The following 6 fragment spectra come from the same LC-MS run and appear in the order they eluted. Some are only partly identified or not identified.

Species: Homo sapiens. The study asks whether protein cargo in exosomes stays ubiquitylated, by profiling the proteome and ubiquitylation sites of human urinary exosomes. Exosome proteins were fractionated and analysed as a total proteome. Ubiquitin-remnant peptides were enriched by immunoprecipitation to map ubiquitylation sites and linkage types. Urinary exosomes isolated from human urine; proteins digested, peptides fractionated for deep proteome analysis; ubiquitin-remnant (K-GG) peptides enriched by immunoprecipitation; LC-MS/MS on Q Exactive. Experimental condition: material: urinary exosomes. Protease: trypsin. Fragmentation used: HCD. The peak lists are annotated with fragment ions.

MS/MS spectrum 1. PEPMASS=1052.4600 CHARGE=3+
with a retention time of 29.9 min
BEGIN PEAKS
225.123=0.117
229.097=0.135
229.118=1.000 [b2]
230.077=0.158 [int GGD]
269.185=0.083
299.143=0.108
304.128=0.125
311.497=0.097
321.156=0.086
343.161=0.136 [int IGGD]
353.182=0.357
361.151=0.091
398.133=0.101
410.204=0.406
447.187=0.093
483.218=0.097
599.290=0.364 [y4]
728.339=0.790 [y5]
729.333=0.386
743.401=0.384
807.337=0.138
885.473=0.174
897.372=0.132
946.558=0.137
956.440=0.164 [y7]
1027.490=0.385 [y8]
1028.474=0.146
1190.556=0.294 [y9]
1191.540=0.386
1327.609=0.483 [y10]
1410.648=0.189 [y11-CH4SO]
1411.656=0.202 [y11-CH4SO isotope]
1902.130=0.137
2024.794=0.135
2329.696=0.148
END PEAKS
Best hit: VEIGGDGQTTDGTEPSHM[Oxidation]HYALDENYFR [90%]
Mass error: +0.2 ppm; Explained intensity: 50%; Species: Homo sapiens

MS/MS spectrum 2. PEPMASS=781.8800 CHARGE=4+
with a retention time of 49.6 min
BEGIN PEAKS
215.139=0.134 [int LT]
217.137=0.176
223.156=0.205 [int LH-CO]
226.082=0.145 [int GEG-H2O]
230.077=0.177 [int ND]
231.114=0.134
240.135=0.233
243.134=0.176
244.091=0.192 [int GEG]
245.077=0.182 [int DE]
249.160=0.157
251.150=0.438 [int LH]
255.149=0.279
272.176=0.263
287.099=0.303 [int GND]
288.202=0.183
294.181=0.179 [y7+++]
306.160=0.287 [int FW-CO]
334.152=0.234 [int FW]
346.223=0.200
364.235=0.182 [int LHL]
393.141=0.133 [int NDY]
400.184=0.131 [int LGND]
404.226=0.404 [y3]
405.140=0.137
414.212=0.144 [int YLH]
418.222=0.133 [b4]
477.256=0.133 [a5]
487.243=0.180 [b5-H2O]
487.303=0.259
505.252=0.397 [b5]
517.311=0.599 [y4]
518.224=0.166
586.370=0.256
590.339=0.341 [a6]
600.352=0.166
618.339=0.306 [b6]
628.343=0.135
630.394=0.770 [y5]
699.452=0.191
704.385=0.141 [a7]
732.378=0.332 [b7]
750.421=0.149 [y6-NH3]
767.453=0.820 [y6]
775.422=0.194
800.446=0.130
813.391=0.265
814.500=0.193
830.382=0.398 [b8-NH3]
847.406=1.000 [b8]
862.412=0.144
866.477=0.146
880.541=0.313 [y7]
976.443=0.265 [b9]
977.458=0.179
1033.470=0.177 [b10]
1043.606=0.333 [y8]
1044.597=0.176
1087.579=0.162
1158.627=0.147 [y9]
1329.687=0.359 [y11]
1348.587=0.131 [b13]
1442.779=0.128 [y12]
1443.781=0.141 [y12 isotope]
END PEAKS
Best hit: RGFGSLNDEGEGEFWLGNDYLHLLTQR as its M+1 isotope [90%]
Explained intensity: 70%; Species: Homo sapiens

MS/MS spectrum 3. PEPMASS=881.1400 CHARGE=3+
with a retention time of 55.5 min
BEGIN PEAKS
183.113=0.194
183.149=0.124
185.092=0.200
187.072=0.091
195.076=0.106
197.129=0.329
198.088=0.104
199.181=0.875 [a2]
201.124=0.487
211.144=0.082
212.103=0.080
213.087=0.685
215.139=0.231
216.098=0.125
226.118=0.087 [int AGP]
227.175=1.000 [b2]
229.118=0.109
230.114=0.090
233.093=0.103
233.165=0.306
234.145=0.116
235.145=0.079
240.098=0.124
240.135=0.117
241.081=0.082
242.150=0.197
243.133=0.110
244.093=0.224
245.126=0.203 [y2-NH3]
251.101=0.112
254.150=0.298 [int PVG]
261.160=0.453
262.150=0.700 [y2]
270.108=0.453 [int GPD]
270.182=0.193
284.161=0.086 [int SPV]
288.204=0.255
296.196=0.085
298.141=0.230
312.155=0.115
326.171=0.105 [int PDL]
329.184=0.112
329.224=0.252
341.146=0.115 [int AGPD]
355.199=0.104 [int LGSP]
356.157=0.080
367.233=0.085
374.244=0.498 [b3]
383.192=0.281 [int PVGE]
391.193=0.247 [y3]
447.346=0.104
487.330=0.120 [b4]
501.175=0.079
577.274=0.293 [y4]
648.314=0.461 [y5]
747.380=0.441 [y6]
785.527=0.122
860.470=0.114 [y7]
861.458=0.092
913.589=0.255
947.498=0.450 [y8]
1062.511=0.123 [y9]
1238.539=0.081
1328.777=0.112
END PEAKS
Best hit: LLFLLGSPVGEAGPDLDSLVAWESR [90%]
Mass error: +6.9 ppm; Explained intensity: 49%; Species: Homo sapiens

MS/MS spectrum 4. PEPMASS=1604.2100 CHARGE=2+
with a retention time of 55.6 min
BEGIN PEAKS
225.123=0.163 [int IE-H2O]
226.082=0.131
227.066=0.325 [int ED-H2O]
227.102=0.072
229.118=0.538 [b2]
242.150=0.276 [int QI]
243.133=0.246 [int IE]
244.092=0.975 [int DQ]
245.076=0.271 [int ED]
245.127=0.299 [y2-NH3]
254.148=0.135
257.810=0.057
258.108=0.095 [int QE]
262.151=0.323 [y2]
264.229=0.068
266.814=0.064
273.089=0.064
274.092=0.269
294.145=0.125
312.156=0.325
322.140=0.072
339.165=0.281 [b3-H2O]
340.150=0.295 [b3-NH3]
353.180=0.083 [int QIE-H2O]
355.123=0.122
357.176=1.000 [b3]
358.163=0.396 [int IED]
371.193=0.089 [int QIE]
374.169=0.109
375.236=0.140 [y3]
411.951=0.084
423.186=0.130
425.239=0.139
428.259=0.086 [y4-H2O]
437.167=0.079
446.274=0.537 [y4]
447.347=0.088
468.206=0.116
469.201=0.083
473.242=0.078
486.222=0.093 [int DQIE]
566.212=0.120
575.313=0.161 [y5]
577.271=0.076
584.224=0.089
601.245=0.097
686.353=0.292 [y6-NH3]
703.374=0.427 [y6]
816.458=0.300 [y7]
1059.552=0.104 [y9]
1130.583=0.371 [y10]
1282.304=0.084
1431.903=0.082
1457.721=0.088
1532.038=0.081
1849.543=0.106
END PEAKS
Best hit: IDQIEDLQDQLEDM[Oxidation]MEDANEIQEALSR [50%]; else IDQIEDLQDQLEDMM[Oxidation]EDANEIQEALSR [40%]
These differ only in where the modification sits.
Species: Homo sapiens

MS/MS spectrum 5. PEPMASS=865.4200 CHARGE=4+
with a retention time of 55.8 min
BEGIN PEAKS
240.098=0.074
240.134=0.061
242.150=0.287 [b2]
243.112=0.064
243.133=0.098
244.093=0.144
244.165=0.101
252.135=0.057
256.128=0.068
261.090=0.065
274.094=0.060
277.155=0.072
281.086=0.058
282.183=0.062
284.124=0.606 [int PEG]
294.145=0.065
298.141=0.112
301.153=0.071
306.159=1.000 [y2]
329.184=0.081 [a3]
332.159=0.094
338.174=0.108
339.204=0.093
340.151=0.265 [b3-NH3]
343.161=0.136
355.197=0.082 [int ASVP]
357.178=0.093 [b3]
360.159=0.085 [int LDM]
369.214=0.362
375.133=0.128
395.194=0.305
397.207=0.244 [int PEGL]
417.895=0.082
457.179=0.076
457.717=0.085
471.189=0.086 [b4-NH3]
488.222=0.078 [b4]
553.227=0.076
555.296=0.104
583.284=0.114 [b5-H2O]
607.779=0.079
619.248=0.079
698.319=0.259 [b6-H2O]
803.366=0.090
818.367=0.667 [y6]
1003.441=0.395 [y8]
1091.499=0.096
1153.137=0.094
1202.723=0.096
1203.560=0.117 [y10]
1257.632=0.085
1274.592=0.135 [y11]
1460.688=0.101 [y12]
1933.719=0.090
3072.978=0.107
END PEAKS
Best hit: QLDMLDLSNNSLASVPEGLWASLGQPNWDMR as its M+1 isotope [85%]
Explained intensity: 56%; Species: Homo sapiens

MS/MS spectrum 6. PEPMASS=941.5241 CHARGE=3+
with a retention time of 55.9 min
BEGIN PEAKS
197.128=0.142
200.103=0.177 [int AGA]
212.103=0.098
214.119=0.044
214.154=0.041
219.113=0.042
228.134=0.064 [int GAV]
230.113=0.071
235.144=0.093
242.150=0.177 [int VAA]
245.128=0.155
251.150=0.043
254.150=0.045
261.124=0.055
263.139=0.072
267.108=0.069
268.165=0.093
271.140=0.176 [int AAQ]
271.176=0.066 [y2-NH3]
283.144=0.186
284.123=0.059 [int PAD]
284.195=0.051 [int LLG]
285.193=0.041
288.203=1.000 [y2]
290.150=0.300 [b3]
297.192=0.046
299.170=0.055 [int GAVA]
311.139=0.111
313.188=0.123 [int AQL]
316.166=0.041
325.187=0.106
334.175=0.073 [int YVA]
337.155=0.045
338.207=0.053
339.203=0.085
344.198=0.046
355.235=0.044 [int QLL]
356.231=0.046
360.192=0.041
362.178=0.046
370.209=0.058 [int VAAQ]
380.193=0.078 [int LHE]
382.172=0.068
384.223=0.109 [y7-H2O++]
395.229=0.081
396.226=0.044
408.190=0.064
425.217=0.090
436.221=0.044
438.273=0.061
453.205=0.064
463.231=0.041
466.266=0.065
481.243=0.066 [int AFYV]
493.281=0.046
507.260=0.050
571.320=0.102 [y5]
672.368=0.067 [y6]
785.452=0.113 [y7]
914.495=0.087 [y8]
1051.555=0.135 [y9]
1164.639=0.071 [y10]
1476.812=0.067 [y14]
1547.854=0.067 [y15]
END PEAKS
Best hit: AAFYVAAQLLGAVAGAALLHEITPADIR [90%]
Mass error: +0.5 ppm; Explained intensity: 56%; Species: Homo sapiens